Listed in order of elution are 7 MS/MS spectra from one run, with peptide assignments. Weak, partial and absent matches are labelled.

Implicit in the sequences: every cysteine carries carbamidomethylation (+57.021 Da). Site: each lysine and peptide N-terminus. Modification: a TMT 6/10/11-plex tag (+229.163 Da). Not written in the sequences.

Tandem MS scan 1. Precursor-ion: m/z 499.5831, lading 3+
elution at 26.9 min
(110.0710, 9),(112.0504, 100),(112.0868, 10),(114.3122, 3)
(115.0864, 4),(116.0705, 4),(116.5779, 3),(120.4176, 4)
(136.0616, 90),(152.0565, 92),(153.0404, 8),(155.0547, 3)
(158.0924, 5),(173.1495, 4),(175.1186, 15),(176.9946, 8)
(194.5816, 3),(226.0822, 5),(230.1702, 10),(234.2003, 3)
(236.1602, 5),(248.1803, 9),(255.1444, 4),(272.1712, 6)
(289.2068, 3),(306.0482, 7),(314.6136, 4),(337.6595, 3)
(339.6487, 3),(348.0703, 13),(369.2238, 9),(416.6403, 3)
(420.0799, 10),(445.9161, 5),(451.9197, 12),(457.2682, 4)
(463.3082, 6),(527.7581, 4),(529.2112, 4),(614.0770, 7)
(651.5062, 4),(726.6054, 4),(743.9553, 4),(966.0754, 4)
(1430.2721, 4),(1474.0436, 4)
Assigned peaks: no ion series assigned
Best hit: no reliable match

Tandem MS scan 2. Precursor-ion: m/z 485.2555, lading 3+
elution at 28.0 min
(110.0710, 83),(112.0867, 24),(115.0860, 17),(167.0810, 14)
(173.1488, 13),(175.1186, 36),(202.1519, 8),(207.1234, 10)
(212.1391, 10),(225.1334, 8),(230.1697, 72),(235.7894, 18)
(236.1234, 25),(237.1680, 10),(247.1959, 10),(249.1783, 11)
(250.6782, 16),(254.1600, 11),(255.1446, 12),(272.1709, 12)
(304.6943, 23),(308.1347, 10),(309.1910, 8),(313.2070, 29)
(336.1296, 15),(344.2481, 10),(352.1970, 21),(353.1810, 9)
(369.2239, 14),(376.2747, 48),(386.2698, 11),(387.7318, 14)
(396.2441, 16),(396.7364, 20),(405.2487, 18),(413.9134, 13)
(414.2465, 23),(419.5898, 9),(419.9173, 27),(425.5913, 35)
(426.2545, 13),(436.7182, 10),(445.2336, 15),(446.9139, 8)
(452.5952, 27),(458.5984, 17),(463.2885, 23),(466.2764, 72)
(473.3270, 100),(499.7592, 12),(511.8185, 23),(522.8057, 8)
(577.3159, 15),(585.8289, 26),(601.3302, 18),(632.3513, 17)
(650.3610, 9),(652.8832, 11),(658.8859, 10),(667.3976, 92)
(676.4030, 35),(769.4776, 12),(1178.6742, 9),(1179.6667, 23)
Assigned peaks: no ion series assigned
Best hit: not identified

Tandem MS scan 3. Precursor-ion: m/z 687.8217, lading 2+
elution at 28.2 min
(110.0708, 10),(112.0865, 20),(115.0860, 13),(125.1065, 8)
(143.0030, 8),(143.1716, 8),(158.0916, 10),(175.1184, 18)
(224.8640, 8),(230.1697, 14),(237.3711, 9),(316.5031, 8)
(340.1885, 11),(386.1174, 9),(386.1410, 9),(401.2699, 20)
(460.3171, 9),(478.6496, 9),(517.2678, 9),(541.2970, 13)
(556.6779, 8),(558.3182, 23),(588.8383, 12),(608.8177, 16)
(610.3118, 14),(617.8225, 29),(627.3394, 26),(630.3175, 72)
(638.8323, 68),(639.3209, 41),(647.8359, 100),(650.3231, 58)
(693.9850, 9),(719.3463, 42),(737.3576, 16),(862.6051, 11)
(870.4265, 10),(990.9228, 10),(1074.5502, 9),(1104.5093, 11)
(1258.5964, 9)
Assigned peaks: no ion series assigned
Best hit: no confident match

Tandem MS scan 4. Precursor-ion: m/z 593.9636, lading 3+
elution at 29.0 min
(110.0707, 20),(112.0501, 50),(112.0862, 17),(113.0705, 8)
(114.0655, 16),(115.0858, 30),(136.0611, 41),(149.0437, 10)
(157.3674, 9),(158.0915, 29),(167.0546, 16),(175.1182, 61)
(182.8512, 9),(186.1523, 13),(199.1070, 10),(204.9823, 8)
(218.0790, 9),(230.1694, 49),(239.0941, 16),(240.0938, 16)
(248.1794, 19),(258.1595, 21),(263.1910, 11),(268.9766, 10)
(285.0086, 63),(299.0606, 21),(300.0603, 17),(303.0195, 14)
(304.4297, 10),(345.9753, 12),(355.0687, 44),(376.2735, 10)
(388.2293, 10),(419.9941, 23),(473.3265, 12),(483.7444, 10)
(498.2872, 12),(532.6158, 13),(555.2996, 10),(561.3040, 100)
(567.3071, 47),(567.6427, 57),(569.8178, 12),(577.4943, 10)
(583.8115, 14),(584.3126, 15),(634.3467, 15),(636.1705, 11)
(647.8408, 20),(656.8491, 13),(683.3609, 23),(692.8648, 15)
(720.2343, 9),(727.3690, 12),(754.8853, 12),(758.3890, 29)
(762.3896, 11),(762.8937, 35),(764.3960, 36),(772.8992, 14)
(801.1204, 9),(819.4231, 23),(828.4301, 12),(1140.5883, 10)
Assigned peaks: no ion series assigned
Best hit: none found

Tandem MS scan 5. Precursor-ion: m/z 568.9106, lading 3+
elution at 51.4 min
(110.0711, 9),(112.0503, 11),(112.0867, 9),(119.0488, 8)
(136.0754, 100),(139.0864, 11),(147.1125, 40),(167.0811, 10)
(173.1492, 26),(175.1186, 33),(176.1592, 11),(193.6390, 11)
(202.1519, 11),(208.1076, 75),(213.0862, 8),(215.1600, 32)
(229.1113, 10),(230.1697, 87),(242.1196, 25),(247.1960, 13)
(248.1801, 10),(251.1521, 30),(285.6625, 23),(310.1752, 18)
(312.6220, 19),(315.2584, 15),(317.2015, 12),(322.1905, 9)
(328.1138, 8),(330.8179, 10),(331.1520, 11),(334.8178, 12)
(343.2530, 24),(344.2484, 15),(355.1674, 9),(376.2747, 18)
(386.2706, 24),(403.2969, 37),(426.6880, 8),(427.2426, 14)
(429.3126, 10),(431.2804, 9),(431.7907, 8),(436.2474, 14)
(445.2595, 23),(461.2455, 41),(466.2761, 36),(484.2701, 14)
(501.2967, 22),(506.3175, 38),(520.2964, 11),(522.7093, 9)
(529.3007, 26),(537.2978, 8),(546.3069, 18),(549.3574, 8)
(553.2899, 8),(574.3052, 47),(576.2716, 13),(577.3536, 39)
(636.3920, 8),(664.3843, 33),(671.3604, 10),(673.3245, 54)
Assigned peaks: no ion series assigned
Best hit: no confident match

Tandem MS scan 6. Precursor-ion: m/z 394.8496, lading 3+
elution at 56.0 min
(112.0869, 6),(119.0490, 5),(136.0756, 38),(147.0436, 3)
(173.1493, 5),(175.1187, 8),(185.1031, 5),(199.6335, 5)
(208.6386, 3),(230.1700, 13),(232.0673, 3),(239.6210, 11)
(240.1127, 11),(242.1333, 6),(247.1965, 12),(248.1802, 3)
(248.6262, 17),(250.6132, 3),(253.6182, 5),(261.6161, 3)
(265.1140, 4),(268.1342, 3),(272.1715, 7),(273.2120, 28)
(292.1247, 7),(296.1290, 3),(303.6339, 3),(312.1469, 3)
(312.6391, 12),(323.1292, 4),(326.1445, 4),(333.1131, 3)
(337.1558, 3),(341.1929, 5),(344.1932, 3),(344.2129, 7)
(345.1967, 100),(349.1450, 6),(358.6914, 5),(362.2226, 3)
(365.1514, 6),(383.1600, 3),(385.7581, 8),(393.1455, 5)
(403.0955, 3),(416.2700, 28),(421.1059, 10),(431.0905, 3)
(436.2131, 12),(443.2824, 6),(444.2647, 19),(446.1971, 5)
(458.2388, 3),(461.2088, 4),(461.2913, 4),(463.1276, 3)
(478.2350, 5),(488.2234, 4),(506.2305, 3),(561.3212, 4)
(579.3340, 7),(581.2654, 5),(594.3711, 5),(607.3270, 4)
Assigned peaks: no ion series assigned
Best hit: no reliable match

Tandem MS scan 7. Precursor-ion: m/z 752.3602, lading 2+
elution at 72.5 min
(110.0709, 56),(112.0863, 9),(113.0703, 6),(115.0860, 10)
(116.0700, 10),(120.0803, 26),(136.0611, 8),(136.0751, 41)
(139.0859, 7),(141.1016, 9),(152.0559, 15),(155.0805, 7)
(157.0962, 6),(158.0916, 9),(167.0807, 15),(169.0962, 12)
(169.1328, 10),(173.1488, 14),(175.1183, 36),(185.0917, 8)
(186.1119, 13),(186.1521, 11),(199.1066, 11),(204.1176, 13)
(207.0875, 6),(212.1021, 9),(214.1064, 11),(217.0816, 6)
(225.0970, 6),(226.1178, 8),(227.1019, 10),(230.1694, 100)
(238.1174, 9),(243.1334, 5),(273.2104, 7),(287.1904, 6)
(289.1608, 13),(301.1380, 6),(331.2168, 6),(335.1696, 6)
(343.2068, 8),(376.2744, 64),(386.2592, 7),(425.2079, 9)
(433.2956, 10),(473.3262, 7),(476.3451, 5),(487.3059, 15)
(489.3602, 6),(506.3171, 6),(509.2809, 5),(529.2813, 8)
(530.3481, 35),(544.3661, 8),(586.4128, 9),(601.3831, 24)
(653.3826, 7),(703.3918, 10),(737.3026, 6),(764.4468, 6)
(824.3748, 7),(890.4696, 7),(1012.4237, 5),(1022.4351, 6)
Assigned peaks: no ion series assigned
Best hit: no reliable match

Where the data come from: Source species: Homo sapiens. The proteins were cleaved with trypsin. The instrument used was Q Exactive.